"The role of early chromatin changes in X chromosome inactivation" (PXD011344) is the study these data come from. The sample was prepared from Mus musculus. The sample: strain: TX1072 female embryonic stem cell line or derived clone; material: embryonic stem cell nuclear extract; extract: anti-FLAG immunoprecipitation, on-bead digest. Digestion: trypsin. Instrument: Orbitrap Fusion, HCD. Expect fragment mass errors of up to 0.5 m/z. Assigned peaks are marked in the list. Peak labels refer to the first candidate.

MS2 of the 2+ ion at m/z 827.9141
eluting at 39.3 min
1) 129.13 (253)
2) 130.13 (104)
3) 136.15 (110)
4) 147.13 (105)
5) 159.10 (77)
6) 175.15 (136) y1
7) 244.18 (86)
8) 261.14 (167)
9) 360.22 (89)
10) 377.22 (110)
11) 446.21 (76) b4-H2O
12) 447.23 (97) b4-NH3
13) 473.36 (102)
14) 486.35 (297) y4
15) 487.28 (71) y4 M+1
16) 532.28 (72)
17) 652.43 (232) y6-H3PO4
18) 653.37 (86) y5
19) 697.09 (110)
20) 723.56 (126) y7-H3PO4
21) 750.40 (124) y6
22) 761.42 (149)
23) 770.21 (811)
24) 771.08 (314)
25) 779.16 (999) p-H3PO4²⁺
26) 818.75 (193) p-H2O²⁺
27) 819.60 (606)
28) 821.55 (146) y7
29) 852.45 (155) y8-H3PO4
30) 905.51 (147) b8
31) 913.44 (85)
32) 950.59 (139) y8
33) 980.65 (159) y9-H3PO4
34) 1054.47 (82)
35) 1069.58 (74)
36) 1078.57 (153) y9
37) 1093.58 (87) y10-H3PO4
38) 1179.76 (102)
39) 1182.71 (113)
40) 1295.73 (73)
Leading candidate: QSTFIKEAPS(+79.97)PTLR, 95%
Share of listed intensity explained: 47%
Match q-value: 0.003
From protein: Adenomatous polyposis coli protein (Apc, Q61315)
Protein positions: 2440-2453
Taxon: Mus musculus
Neutral mass: 1653.814 Da
Order taken from the database: Q1-I5, P11-L13